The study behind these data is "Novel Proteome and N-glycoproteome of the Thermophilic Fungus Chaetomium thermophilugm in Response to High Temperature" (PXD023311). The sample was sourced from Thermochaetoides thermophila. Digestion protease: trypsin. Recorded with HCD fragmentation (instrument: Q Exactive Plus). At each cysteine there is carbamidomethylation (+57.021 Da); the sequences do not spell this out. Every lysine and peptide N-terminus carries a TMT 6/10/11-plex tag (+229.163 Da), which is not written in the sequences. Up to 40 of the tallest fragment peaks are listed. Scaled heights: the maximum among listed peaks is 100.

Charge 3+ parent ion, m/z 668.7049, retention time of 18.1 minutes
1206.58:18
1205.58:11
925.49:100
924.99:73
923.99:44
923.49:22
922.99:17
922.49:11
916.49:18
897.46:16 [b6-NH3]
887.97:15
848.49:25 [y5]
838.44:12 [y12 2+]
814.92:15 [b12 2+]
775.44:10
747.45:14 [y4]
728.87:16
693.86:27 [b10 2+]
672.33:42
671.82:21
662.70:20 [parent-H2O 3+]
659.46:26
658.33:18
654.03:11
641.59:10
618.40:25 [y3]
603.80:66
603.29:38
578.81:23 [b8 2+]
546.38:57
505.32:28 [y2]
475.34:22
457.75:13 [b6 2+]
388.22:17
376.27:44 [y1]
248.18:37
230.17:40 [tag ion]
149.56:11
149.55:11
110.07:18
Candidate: VANRDELETEIEK (prob. 99%)
Modified residues: only the fixed ones
Chemical formula: C80[13C]8H148N20[15N]2O30
Theoretical neutral mass: 2003.0941 Da
Share of listed intensity explained: 28%
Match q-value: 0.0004
Species: Chaetomium thermophilum